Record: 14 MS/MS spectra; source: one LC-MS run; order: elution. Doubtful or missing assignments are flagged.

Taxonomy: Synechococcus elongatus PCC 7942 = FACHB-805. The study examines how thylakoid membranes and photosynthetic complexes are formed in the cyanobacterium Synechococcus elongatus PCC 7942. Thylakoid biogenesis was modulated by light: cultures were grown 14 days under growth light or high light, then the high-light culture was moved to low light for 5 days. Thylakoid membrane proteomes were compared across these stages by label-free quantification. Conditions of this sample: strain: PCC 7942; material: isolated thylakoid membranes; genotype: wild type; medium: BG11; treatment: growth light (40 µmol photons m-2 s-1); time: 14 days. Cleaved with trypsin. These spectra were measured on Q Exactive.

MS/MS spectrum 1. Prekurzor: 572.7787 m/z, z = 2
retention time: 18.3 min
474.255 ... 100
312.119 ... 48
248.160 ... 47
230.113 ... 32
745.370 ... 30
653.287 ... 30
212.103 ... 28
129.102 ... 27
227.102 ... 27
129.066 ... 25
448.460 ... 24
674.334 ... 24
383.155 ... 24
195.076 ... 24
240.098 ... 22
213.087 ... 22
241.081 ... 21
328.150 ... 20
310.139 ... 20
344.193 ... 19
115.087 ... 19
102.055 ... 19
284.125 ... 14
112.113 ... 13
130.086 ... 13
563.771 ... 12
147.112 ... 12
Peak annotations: 147.112 is y1, 248.160 is y2, 474.255 is y4, 674.334 is y6, 745.370 is y7, 129.102 is y1-H2O, 130.086 is y1-NH3, 240.098 is b2-H2O, 241.081 is b2-NH3, 312.119 is b3-NH3, 383.155 is b4-NH3, 653.287 is b7-H2O, 230.113 is a2, 563.771 is precursor-H2O^2, 227.102 is internal-EP, 310.139 is internal-PET-H2O, 328.150 is internal-PET, 102.055 is imm. E
Match: QEAAAAEPETK
Est. probability: 0.95
Other possibilities: none close
PTMs: none | Monoisotopic mass: 1143.5408 Da | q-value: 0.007

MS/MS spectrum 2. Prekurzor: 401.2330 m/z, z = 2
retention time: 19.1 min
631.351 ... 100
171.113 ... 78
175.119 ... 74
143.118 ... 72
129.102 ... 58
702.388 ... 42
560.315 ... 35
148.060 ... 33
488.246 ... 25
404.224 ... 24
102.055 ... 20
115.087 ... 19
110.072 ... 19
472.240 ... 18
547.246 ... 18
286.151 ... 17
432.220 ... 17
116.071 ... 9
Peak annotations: 175.119 is y1, 404.224 is y3, 560.315 is y5, 631.351 is y6, 702.388 is y7, 171.113 is b2, 286.151 is y2-NH3, 143.118 is a2
Match: VAAGVTQR
Est. probability: 0.95
Other possibilities: none close
PTMs: none | Monoisotopic mass: 800.4505 Da | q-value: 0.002

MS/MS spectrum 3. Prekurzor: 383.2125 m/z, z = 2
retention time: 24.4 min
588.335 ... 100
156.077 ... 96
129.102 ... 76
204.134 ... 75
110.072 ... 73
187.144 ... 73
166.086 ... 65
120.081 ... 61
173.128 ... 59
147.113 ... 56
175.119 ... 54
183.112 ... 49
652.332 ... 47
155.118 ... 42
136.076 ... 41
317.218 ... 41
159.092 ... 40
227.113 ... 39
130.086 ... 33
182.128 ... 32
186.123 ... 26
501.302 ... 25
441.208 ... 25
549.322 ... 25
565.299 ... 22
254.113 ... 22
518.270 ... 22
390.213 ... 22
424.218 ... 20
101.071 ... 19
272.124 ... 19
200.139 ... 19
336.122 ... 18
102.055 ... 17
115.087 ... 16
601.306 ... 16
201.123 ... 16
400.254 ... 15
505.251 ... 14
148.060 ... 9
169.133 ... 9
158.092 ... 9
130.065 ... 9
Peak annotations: 147.113 is y1, 204.134 is y2, 317.218 is y3, 565.299 is y5, 652.332 is y6, 201.123 is b2, 129.102 is y1-H2O, 130.086 is y1-NH3, 186.123 is y2-H2O, 400.254 is y4-CH4SO, 501.302 is y5-CH4SO, 588.335 is y6-CH4SO, 183.112 is b2-H2O, 601.306 is b6-H2O, 173.128 is a2, 336.122 is internal-STM(ox)
Match: LSTM(ox)LGK
Est. probability: 0.90
Other possibilities: none close
PTMs: oxidation on M4 | Monoisotopic mass: 764.4102 Da | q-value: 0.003

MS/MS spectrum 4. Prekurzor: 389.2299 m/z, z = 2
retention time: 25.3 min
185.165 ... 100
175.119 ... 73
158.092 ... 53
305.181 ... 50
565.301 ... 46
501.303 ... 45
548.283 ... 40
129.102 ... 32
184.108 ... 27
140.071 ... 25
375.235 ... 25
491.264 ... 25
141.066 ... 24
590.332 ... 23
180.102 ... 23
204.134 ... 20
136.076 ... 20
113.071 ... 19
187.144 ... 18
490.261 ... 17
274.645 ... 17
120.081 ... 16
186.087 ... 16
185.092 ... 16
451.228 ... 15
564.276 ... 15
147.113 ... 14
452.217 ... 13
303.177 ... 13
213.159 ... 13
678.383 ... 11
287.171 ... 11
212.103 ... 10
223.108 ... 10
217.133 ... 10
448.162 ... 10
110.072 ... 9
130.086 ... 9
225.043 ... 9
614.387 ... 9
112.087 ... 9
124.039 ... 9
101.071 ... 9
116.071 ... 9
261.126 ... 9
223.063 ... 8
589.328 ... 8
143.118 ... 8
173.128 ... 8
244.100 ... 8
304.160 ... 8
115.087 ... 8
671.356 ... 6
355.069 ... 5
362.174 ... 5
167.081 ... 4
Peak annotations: 147.113 is y1, 204.134 is y2, 305.181 is y3, 452.217 is y4, 565.301 is y5, 678.383 is y6, 213.159 is b2, 129.102 is y1-H2O, 130.086 is y1-NH3, 287.171 is y3-H2O, 501.303 is y5-CH4SO, 614.387 is y6-CH4SO, 185.165 is a2, 362.174 is internal-LM(ox)T
Match: VILM(ox)TGK
Est. probability: 0.98
Other possibilities: none close
PTMs: oxidation on M4 | Monoisotopic mass: 776.4466 Da | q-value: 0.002

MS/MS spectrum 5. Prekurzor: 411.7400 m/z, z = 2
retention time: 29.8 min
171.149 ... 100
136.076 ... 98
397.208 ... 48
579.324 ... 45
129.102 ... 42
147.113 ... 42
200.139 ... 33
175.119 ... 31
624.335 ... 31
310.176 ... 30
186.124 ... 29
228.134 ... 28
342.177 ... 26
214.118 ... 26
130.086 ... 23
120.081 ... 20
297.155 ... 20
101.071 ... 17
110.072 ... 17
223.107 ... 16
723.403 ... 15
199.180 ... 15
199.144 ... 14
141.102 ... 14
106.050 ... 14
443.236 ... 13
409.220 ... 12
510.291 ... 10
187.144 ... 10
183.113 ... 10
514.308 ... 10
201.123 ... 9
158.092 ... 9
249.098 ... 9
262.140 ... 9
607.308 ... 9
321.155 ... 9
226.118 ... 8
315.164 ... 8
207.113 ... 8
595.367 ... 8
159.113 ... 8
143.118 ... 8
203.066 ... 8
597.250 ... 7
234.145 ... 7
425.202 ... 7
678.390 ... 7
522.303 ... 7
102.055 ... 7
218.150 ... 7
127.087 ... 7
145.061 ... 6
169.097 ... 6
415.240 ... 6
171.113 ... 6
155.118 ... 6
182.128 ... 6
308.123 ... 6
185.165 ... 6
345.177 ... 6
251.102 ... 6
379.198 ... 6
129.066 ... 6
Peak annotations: 147.113 is y1, 310.176 is y2, 397.208 is y3, 510.291 is y4, 624.335 is y5, 723.403 is y6, 199.144 is b2, 129.102 is y1-H2O, 130.086 is y1-NH3, 379.198 is y3-H2O, 607.308 is y5-NH3, 171.149 is a2, 297.155 is internal-NIS-H2O, 315.164 is internal-NIS, 136.076 is imm. Y
Match: VVNISYK
Est. probability: 0.98
Other possibilities: none close
PTMs: none | Monoisotopic mass: 821.4647 Da | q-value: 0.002

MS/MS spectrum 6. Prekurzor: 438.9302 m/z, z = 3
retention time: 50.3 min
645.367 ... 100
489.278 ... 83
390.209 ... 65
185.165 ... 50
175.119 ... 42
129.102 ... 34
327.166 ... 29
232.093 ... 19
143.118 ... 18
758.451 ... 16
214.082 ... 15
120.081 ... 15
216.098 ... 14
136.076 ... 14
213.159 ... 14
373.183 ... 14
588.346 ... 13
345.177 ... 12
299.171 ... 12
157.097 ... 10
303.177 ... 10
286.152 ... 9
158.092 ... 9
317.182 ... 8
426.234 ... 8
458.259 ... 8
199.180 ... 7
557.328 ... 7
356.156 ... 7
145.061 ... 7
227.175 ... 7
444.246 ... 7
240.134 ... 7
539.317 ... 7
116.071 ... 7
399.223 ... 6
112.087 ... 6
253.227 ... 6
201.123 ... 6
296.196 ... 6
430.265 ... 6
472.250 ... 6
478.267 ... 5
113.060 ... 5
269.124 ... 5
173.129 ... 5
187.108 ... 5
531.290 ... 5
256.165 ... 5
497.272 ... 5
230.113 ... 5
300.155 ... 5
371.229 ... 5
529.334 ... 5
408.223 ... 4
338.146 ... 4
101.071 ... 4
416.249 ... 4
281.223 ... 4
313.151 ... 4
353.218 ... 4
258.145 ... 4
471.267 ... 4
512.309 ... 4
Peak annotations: no ion series assigned
Match: no reliable match

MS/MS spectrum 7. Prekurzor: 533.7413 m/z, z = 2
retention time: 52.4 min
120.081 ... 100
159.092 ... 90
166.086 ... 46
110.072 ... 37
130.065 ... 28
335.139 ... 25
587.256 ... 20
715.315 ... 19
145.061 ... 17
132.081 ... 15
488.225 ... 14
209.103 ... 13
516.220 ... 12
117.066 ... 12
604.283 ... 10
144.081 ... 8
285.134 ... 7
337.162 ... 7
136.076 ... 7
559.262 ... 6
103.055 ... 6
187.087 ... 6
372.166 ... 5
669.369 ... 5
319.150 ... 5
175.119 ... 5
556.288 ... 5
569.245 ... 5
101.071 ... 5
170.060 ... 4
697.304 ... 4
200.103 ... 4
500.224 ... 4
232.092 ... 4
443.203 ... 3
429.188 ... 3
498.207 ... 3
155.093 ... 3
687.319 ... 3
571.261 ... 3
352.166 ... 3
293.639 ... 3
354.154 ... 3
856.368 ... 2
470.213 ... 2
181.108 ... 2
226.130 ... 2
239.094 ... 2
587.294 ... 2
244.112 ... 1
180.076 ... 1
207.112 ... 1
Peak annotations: 166.086 is y1, 352.166 is y2, 145.061 is b2, 232.092 is b3, 516.220 is b5, 587.256 is b6, 715.315 is b7, 498.207 is b5-H2O, 569.245 is b6-H2O, 697.304 is b7-H2O, 117.066 is a2, 488.225 is a5, 559.262 is a6, 687.319 is a7, 181.108 is internal-HA-CO, 200.103 is internal-AQ, 209.103 is internal-HA, 285.134 is internal-FH, 337.162 is internal-HAQ, 354.154 is internal-SFH-H2O, 372.166 is internal-SFH, 429.188 is internal-GSFH, 443.203 is internal-SFHA, 101.071 is imm. Q, 110.072 is imm. H, 120.081 is imm. F, 159.092 is imm. W
Match: SGSFHAQWF
Est. probability: 0.85
Other possibilities: none of these, probability 0.15
PTMs: none | Monoisotopic mass: 1065.4668 Da | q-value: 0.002

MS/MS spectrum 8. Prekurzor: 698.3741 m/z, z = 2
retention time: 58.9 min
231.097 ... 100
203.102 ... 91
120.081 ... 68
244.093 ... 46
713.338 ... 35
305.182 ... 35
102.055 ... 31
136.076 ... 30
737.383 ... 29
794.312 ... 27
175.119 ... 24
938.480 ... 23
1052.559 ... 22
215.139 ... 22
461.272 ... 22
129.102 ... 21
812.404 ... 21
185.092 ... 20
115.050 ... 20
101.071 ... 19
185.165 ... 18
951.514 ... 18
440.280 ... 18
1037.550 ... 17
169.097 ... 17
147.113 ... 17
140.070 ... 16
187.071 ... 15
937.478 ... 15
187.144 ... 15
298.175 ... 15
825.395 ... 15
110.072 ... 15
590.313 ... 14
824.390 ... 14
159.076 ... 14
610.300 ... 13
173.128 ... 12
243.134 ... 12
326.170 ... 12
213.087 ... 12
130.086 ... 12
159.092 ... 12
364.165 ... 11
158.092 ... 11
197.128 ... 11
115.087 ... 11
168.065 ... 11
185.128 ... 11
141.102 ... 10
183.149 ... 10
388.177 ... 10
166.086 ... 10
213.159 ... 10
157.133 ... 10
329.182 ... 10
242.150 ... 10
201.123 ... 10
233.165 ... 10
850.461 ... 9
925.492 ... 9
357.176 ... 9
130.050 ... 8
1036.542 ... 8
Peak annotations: no ion series assigned
Match: no peptide assigned

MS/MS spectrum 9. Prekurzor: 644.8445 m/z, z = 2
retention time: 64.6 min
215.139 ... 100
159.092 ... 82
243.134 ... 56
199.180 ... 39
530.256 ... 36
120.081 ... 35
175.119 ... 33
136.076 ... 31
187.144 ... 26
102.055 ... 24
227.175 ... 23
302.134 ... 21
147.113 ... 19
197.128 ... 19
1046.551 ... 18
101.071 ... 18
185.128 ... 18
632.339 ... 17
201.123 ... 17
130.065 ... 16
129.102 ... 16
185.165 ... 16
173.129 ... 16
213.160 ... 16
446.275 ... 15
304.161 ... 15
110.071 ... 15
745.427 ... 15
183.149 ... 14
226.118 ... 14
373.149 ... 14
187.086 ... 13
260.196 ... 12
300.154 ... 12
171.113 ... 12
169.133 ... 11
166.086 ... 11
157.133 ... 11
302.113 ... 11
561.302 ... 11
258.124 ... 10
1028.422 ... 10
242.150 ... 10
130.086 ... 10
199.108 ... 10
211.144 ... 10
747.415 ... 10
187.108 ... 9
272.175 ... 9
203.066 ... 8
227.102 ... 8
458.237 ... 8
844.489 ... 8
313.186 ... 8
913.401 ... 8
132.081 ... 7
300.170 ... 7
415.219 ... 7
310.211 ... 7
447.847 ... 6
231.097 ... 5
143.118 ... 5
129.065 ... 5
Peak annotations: 147.113 is y1, 260.196 is y2, 446.275 is y3, 561.302 is y4, 632.339 is y5, 745.427 is y6, 844.489 is y7, 1046.551 is y9, 243.134 is b2, 129.102 is y1-H2O, 130.086 is y1-NH3, 215.139 is a2, 300.154 is internal-LAD, 302.134 is internal-SDV, 373.149 is internal-ADW, 415.219 is internal-SDVL, 102.055 is imm. E, 159.092 is imm. W
Match: LESDVLADWIK
Est. probability: 0.99
Other possibilities: none close
PTMs: none | Monoisotopic mass: 1287.6711 Da | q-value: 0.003

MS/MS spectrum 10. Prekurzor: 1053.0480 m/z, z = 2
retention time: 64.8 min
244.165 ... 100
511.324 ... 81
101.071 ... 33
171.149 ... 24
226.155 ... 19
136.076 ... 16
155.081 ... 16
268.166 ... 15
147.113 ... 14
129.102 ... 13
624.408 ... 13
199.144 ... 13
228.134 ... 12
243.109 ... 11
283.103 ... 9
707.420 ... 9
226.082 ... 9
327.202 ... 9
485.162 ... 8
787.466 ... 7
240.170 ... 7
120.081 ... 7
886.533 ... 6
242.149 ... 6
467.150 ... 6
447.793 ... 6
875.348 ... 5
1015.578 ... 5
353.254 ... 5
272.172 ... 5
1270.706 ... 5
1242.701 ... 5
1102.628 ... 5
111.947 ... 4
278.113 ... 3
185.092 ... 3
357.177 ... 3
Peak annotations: 147.113 is y1, 244.165 is y2, 511.324 is y5, 624.408 is y6, 787.466 is y7, 886.533 is y8, 1015.578 is y9, 1242.701 is y11, 199.144 is b2, 327.202 is b3, 129.102 is y1-H2O, 226.155 is y2-H2O, 171.149 is a2, 155.081 is internal-PG, 228.134 is internal-VQ, 243.109 is internal-QN, 268.166 is internal-LPG, 278.113 is internal-YN, 357.177 is internal-NLE, 101.071 is imm. Q, 136.076 is imm. Y
Match: VVQNGSDYNLEVYLPGIPK
Est. probability: 0.99
Other possibilities: none close
PTMs: none | Monoisotopic mass: 2104.0841 Da | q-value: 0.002

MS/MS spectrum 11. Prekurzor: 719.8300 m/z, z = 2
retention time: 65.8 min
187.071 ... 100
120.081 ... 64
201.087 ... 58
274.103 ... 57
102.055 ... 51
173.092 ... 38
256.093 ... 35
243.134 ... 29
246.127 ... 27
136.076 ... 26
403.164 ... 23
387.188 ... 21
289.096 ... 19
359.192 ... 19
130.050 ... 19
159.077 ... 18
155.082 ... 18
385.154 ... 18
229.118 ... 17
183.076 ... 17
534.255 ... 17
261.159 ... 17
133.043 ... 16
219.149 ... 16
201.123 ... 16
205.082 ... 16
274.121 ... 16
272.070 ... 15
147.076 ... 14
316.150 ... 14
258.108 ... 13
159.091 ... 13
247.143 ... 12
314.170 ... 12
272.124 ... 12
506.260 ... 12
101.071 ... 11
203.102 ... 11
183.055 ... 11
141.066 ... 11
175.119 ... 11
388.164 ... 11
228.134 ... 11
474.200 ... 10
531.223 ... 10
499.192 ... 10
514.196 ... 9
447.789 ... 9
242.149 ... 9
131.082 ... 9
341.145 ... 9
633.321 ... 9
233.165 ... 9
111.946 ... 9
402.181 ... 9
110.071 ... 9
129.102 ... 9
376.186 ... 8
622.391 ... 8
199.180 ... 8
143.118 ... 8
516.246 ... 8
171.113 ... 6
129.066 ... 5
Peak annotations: no ion series assigned
Match: unassigned

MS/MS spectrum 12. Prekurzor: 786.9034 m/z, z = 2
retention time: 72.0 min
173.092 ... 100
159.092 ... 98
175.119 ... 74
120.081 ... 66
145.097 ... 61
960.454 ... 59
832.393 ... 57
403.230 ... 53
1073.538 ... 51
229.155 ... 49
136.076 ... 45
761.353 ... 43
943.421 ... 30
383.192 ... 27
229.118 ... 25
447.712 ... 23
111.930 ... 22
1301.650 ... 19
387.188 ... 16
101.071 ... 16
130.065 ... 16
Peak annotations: 175.119 is y1, 403.230 is y3, 761.353 is y6, 832.393 is y7, 960.454 is y8, 1073.538 is y9, 1301.650 is y11, 173.092 is b2, 387.188 is b4, 943.421 is y8-NH3, 145.097 is a2, 229.118 is internal-DL, 101.071 is imm. Q, 159.092 is imm. W
Match: TAVDLLQAWGDLDR
Est. probability: 0.99
Other possibilities: none close
PTMs: none | Monoisotopic mass: 1571.7944 Da | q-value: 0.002

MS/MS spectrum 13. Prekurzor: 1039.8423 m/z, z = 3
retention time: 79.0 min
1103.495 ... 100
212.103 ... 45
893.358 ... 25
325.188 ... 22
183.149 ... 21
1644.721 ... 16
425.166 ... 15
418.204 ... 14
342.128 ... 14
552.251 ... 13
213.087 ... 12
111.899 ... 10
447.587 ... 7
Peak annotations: 418.204 is y3, 893.358 is y8, 1103.495 is y10, 552.251 is y10^2, 1644.721 is y15, 212.103 is internal-PN, 213.087 is internal-PD, 325.188 is internal-LPN, 342.128 is internal-PDE
Match: SELDTYLLTLPNLPDETVPLGSSEDENR
Est. probability: 0.60
Other possibilities: none of these, probability 0.40

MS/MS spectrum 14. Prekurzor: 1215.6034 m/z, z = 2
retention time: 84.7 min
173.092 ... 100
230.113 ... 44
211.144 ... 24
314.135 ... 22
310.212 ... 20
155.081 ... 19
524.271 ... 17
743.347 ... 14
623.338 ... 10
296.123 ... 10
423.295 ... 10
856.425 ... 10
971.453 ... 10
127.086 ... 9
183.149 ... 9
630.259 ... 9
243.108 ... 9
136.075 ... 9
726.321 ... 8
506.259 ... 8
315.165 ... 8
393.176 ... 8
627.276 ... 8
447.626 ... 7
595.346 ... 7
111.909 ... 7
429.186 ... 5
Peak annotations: no ion series assigned
Match: no peptide assigned